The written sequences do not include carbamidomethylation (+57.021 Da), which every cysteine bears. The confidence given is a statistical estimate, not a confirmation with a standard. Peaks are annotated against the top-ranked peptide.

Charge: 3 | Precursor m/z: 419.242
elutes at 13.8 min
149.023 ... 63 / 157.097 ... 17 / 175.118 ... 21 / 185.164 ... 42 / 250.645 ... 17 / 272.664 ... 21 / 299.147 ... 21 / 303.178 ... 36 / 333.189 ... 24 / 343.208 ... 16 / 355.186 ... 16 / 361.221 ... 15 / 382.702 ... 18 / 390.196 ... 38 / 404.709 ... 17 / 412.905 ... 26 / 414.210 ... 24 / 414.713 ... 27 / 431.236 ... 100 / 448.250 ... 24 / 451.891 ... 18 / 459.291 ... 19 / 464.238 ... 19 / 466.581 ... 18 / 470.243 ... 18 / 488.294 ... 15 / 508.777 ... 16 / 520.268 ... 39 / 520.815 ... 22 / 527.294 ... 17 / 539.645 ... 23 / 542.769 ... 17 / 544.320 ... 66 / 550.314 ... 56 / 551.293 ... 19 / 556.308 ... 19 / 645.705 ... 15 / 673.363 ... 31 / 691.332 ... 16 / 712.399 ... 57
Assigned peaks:
b2: 157.097
y1: 175.118
y4^2+: 272.664
y2: 303.178
y3-NH3: 414.210
y3: 431.236
y4-NH3: 527.294
y4: 544.320
y8^2+: 550.314
int. K[+114.0429]LAE: 556.308
y5: 673.363
b6: 712.399
First choice: GVK[+114.0429]LAELQQR
Posterior probability: 99%
Could also be: none found
Mods: a diglycine remnant of ubiquitin on K3
Taxon: Homo sapiens
Neutral mass: 1254.704 Da

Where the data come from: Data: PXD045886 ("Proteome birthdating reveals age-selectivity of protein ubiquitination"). Sample from Homo sapiens. The sample: treatment: vehicle (DMSO). Protease used: trypsin. Measured on Orbitrap Fusion Lumos (HCD).